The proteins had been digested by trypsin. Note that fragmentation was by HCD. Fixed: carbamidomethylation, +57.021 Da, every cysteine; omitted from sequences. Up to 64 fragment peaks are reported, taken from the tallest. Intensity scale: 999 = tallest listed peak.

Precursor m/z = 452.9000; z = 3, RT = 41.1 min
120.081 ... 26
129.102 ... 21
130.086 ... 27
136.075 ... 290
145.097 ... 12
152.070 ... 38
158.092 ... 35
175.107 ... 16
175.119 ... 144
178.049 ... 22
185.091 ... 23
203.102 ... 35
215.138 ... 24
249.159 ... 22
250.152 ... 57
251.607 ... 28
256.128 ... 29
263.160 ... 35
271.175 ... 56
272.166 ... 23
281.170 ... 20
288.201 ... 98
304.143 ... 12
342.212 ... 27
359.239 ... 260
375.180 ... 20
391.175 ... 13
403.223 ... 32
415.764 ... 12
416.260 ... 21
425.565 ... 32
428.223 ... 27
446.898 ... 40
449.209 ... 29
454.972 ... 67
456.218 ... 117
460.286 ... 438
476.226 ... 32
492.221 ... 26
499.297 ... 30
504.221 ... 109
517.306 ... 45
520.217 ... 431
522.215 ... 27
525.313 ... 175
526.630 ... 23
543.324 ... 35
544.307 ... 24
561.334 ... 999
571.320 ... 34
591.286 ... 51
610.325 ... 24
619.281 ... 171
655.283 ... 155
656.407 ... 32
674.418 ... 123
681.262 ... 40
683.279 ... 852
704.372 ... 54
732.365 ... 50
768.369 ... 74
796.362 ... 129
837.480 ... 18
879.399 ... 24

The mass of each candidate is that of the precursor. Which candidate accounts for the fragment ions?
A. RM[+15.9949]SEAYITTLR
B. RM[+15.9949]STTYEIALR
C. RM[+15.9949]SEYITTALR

Result: C, RM[+15.9949]SEYITTALR.

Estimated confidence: 0.99
Peaks accounted for: imm(Y) = 136.075; y1-NH3 = 158.092; internal TT-CO = 175.107; y1 = 175.119; internal TT-H2O = 185.091; internal TT = 203.102; internal IT = 215.138; b4-H2O²⁺ = 251.607; y2-NH3 = 271.175; y5-H2O²⁺ = 272.166; y5²⁺ = 281.170; y2 = 288.201; b2 = 304.143; y3-NH3 = 342.212; y3 = 359.239; b3 = 391.175; parent-H2O³⁺ = 446.898; b7²⁺ = 449.209; b4-CH4SO = 456.218; y4 = 460.286; a4 = 492.221; b4 = 520.217; y5-H2O = 543.324; y5-NH3 = 544.307; y5 = 561.334; b5-CH4SO = 619.281; a5 = 655.283; y6-H2O = 656.407; y6 = 674.418; b5 = 683.279; b6-CH4SO = 732.365; a6 = 768.369; b6 = 796.362; y7 = 837.480; b7-H2O = 879.399